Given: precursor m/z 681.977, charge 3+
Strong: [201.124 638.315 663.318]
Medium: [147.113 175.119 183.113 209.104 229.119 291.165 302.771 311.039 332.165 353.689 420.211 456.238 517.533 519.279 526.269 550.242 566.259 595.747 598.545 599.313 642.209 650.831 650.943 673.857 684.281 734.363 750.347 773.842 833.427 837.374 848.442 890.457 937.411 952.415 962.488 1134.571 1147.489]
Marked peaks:
mz,ion
147.113,y(1) +K
566.259,y(5)
750.347,y(7) +SP
837.374,y(8) +S
952.415,y(9) +D
209.104,b(2) +AH
550.242,b(5) +PPM[Oxidation]
663.318,b(6) +I
332.165,b(6) 2+
734.363,b(7) +A
833.427,b(8) +V
890.457,b(9) +G
201.124,y(2)-NH3
599.313,y(6)-CH4SO
1147.489,y(12)-CH4SO
526.269,int. PPM[Oxidation]IA
Likeliest peptide: AHPPM[Oxidation]IAVGSDDSSPNSM[Oxidation]AK
Probability correct: 0.99
Monoisotopic mass: 2042.9037 Da
Bond coverage: 11 of 19
Measured neutral mass: 2042.909 Da
Residues whose order the peaks leave open: A1-H2, P3-M5, S10-D11, S14-P15, N16-A19

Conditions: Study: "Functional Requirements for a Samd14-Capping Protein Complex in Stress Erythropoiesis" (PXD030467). Sample conditions: organism: Mus musculus; material: G1E-ΔEnh cells, anti-HA pulldown. The measurements were made on Q Exactive.